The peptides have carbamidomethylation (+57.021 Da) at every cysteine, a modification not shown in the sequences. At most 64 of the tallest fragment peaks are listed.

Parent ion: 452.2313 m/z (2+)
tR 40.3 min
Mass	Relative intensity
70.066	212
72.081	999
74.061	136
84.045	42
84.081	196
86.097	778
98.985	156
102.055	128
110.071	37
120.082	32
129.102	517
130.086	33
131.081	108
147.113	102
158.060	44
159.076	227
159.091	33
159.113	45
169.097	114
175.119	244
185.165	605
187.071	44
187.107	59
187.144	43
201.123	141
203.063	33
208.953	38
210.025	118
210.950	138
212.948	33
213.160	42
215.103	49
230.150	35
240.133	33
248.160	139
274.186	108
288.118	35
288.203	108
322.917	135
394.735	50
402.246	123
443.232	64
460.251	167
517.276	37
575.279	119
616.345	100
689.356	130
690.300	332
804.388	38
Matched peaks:
175.119 → y1 +R
288.203 → y2 +L
402.246 → y3 +N
517.276 → y4 +D
689.356 → y6 +AT
804.388 → y7 +D
215.103 → b2 +VD
187.107 → a2
288.118 → DAT internal
72.081 → imm V
74.061 → imm T
86.097 → imm L/I
Interpretation: VDATDNLR
Probability correct: 99%
Modified residues: none | Formula: C36H62N12O15 | Calculated mass: 902.4458 Da | Matched intensity: 38% | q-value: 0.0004 | Protein's organism: Pseudomonas aeruginosa | Neutral mass: 902.448 Da | Residues the ladder does not order: A3-T4

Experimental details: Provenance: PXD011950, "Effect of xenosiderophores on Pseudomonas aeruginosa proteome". The origin of the sample is Pseudomonas aeruginosa PAO1. Sample details: strain: PAO1; material: cell lysate; medium: iron-starvation medium. The enzyme used for digestion was trypsin. Acquisition was done on Q Exactive.